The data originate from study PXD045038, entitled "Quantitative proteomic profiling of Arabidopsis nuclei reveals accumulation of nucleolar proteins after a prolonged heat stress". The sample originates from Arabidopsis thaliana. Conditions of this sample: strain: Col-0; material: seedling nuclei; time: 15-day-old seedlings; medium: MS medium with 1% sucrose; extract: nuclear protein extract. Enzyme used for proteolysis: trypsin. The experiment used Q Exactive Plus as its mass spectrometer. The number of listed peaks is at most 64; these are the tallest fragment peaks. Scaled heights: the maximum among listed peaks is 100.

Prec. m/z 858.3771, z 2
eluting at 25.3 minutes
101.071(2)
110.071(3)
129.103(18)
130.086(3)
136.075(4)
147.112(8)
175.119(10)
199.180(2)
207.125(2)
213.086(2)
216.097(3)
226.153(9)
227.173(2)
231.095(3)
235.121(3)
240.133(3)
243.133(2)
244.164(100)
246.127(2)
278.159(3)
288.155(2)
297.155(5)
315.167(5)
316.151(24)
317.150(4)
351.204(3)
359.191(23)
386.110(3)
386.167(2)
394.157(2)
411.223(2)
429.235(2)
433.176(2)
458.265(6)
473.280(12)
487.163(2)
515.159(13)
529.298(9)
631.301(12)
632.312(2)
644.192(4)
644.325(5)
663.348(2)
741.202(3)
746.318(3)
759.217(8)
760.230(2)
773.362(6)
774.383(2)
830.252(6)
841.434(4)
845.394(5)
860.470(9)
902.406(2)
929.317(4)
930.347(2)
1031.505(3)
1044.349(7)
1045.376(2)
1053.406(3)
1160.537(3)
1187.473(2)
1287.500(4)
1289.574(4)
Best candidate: SDILPHC[Trioxidation]EEDAVDPK (90%)
Formula: C70H110N18O30S; Calculated monoisotopic mass: 1714.7356 Da; Mass error: +2.4 ppm; Share of listed intensity explained: 63%; Backbone bonds with an ion: 11 of 14; Order taken from the database: S1-I3, P5-H6
Fragment annotation:
101.071(2) = ?
110.071(3) = H immonium
129.103(18) = y1-H2O
130.086(3) = y1-NH3
136.075(4) = ?
147.112(8) = y1
175.119(10) = ?
199.180(2) = int IL-CO
207.125(2) = int PH-CO
213.086(2) = int DP
216.097(3) = ?
226.153(9) = y2-H2O
227.173(2) = int IL
231.095(3) = ?
235.121(3) = int PH
240.133(3) = ?
243.133(2) = ?
244.164(100) = y2
246.127(2) = ?
278.159(3) = ?
288.155(2) = a3
297.155(5) = ?
315.167(5) = ?
316.151(24) = b3
317.150(4) = ?
351.204(3) = ?
359.191(23) = y3
386.110(3) = int PHC[Trioxidation]
386.167(2) = ?
394.157(2) = ?
411.223(2) = b4-H2O
429.235(2) = b4
433.176(2) = ?
458.265(6) = y4
473.280(12) = ?
487.163(2) = ?
515.159(13) = int PHC[Trioxidation]E
529.298(9) = y5
631.301(12) = ?
632.312(2) = ?
644.192(4) = ?
644.325(5) = y6
663.348(2) = b6
741.202(3) = ?
746.318(3) = ?
759.217(8) = ?
760.230(2) = ?
773.362(6) = y7
774.383(2) = ?
830.252(6) = ?
841.434(4) = ?
845.394(5) = ?
860.470(9) = ?
902.406(2) = y8
929.317(4) = ?
930.347(2) = ?
1031.505(3) = ?
1044.349(7) = ?
1045.376(2) = ?
1053.406(3) = y9
1160.537(3) = ?
1187.473(2) = b10
1287.500(4) = y11
1289.574(4) = ?